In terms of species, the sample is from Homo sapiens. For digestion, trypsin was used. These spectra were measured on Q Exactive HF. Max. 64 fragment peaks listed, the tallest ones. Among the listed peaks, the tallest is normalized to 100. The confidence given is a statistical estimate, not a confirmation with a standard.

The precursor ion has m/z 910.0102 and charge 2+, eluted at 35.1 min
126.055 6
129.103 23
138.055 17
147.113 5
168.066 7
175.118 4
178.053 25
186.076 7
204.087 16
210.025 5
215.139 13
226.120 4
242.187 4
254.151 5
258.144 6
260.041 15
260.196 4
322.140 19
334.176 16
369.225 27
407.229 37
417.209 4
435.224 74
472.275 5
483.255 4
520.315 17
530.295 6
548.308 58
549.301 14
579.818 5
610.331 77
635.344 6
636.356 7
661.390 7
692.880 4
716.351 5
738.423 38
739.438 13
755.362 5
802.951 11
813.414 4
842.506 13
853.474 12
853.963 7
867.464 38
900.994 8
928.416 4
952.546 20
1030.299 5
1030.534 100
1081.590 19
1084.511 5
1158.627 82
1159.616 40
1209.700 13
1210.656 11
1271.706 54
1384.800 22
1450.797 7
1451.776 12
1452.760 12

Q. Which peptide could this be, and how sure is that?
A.
1. ITGYIIKYEKPGSPPR (99%)

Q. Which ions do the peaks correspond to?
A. 1030.534 (y9), 1158.627 (y10), 610.331 (y6), 435.224 (b4), 548.308 (b5), 1271.706 (y11), 867.464 (y8), 738.423 (y7), 407.229 (a4), 369.225 (y3), 1384.800 (y12), 952.546 (b8), 322.140 (TGY internal), 1081.590 (b9), 520.315 (a5), 334.176 (GYI internal), 549.301 (KYEK internal), 215.139 (b2), 1209.700 (b10), 853.474 (y15++), 802.951 (y14++), 900.994 (prec-H2O++), 1450.797 (b13), 636.356 (y11++), 661.390 (b6), 530.295 (b5-H2O), 258.144 (EK internal), 579.818 (y10++), 254.151 (b3-H2O), 417.209 (b4-H2O), 242.187 (IK internal), 175.118 (y1)

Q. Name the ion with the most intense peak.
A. m/z 1030.534 is labelled y9, which refers to the last 9 residues (YEKPGSPPR), charge 1+.

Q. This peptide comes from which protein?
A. Fibronectin (FN1, P02751), residues 2021 to 2036.

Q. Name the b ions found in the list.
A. b2, b4, b5, b6, b8, b9, b10 and b13.